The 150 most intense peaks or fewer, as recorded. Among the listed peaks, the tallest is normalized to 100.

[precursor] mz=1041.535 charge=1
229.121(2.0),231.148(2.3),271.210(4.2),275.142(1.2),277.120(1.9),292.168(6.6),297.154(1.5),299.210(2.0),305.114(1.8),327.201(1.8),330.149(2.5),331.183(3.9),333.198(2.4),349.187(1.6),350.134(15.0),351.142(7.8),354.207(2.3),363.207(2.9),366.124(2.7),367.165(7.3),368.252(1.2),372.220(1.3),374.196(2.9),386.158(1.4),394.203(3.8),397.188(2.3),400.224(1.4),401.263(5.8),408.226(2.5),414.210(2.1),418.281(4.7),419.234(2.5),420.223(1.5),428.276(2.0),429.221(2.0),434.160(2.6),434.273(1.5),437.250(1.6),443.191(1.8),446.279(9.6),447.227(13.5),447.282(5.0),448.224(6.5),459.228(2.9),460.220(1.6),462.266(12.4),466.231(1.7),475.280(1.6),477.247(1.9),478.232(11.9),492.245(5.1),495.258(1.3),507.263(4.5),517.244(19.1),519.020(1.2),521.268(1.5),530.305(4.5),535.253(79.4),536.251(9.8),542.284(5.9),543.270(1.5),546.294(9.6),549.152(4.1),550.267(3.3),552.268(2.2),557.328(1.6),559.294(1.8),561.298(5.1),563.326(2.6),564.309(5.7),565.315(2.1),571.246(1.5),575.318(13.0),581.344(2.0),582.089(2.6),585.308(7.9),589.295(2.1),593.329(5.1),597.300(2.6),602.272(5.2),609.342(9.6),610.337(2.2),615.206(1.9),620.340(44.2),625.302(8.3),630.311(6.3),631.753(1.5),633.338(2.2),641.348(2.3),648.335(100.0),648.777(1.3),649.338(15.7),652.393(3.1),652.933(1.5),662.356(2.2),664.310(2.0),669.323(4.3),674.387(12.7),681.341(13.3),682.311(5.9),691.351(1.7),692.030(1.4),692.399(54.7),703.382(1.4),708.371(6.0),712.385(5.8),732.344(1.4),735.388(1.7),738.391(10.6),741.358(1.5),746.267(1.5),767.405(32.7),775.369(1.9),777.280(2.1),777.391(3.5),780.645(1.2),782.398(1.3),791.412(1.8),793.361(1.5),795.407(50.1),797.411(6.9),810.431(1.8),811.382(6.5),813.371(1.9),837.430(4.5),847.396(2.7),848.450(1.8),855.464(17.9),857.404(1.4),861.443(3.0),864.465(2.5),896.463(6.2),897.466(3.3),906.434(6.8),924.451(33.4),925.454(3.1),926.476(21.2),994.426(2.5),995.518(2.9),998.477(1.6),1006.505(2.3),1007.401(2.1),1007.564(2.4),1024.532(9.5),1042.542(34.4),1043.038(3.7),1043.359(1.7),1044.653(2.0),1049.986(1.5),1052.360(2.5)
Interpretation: DAYKGLFEV
Confidence: 99%
Modified residues: none
Formula: C49H72N10O15
Calculated mass: 1040.5179 Da
Intensity explained: 61%
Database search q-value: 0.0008
Protein: Adipocyte plasma membrane-associated protein (APMAP, Q9HDC9)
Residues: 167-175
Residues the ladder does not order: D1-A2
Interpreted peaks:
229.12  y2-H2O
277.12  FE internal
292.17  YK internal
299.21  KGL internal
349.19  YKG internal
350.13  b3
351.14  b3 isotope
363.21  AYK internal
394.20  y3
420.22  AYKG internal
446.28  KGLF internal
447.23  GLFE internal
447.28  KGLF internal isotope
448.22  GLFE internal isotope
460.22  b4-H2O
462.27  YKGL internal
478.23  b4
507.26  a5
517.24  b5-H2O
535.25  b5
536.25  b5 isotope
546.29  y5-H2O
564.31  y5
565.32  y5 isotope
620.34  a6
648.34  b6
649.34  b6 isotope
674.39  y6-H2O
692.40  y6
767.41  a7
777.39  b7-H2O
795.41  b7
855.46  y7
896.46  a8
897.47  a8 isotope
906.43  b8-H2O
924.45  b8
925.45  b8 isotope

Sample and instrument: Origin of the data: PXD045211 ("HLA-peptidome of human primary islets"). The sample originates from Homo sapiens. The sample: material: pancreatic islets; clinical group: non-diabetic donor; treatment: none (untreated); extract: HLA class I-bound peptides (W6/32 immunoprecipitation). These are peptides measured without any protease digest. Instrument of acquisition: timsTOF SCP.